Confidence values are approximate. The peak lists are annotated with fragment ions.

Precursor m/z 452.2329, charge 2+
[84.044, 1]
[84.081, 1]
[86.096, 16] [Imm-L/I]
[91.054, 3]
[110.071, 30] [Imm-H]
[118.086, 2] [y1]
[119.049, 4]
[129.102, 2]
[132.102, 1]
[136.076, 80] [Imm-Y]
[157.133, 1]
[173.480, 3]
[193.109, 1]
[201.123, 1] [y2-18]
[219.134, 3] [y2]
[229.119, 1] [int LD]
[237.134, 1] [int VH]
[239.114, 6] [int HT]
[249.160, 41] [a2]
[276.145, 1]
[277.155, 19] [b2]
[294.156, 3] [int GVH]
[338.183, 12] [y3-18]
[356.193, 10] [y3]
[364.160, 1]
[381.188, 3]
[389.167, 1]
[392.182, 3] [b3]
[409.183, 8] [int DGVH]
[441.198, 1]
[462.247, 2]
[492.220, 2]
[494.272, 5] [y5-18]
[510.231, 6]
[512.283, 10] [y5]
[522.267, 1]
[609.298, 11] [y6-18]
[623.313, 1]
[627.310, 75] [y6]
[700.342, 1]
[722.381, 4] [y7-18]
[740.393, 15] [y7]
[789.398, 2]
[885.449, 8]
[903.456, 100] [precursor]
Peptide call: YLDGVHTV
Assignment confidence: almost certain, 99%
Elemental formula: C41H62N10O13
Theoretical neutral mass: 902.4498 Da
Matched intensity: 90%
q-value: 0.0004
Source protein: Peptidyl-prolyl cis-trans isomerase-like 4 (PPIL4, Q8WUA2)
Position in protein: 118-125
Species: Homo sapiens

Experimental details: The biological source of the sample is Homo sapiens. Sample conditions: run type: fraction series; strain: SK-N-MC expressing HLA-A*02:01; material: cells; health: Ewing sarcoma; treatment: untreated; extract: HLA class I peptides (bb7.2 immunoprecipitation); fraction: 5. Digestion enzyme: none used. Instrument | Orbitrap Fusion.